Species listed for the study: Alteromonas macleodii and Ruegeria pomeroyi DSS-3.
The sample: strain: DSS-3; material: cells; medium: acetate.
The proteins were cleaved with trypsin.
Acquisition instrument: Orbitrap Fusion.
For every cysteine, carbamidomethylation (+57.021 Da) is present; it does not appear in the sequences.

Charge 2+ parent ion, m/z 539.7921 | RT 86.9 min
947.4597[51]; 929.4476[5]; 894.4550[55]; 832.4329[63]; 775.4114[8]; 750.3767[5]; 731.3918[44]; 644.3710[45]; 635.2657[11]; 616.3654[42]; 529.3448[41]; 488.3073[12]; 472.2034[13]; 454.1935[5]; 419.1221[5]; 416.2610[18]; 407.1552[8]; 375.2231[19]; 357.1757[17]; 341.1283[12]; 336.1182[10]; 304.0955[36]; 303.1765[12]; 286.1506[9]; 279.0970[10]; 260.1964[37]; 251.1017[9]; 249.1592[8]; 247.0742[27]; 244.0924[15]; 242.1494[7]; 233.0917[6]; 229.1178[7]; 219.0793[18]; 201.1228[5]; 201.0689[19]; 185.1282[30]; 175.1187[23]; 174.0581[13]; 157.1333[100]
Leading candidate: ALYDGALDLK (0.99)
PTMs: none | Calculated monoisotopic mass: 1077.5706 Da | Precursor mass error: -0.9 ppm | Bond coverage: 6 of 9 | Taxon: Ruegeria pomeroyi | Observed mass: 1077.570 Da | Stretches of unproven order: A1-L2, G5-A6, L9-K10
Labelled peaks:
260.20 → y2
375.22 → y3
488.31 → y4
616.37 → y6
731.39 → y7
894.46 → y8
185.13 → b2
157.13 → a2
242.15 → internal-GAL
244.09 → internal-DGA
336.12 → internal-YDG
357.18 → internal-DGAL
407.16 → internal-YDGA
Apparently also in the isolation window: MDGMDLLQR (2+, m/z 539.75): y1 175.12, b2 247.07, y2 303.18, b3 304.10, y3 416.26, y4 529.34, y5 644.37, y6 775.41, y7 832.43, y8 947.46